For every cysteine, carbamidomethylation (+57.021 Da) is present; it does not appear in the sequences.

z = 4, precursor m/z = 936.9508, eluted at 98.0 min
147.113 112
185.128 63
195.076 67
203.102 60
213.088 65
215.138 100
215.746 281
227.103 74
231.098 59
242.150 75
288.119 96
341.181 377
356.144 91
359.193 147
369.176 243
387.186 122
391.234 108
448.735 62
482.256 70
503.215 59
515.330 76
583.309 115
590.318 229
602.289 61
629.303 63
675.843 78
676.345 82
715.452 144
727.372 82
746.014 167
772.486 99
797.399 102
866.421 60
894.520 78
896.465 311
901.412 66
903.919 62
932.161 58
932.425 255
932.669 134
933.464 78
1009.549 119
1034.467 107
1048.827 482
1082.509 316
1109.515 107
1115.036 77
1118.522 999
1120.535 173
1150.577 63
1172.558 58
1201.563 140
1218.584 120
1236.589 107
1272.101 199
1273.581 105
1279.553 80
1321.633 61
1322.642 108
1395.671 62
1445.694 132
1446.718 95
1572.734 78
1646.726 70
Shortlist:
- ETGVITPEEFVAAGDHLVHHCPTWQWATGEELK [very likely]
Chemical formula: C168H246N44O52S; Theoretical neutral mass: 3743.7678 Da; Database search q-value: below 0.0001; Protein: Ubiquitin-like-conjugating enzyme ATG3 (ATG3, Q0VCL3); Position in protein: 30-62; Protein's organism: Bos taurus; Residues whose order the peaks leave open: E1-T2, P7-F10, A13-G14, H16-C21, P22-Q25, W26-L32
Peak labels: 147.113 is y(1) | 203.102 is a(2) | 213.088 is b(2)-H2O | 231.098 is b(2) | 242.150 is int(VAA) | 288.119 is b(3) | 356.144 is int(PEE) | 359.193 is a(4) | 369.176 is b(4)-H2O | 387.186 is b(4) | 503.215 is int(PEEF) | 583.309 is b(6)-H2O | 933.464 is y(8) | 1048.827 is y(27)^3 | 1082.509 is y(28)^3 | 1115.036 is y(18)^2 | 1172.558 is y(19)^2 | 1236.589 is y(21)^2 | 1272.101 is y(22)^2 | 1321.633 is y(23)^2 | 1445.694 is y(12) | 1572.734 is y(27)^2

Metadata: organism=Bos taurus. The sample: material: testes parenchyma. Proteins were proteolysed with trypsin. The peptide ions were fragmented by HCD; the mass spectrometer was Q Exactive.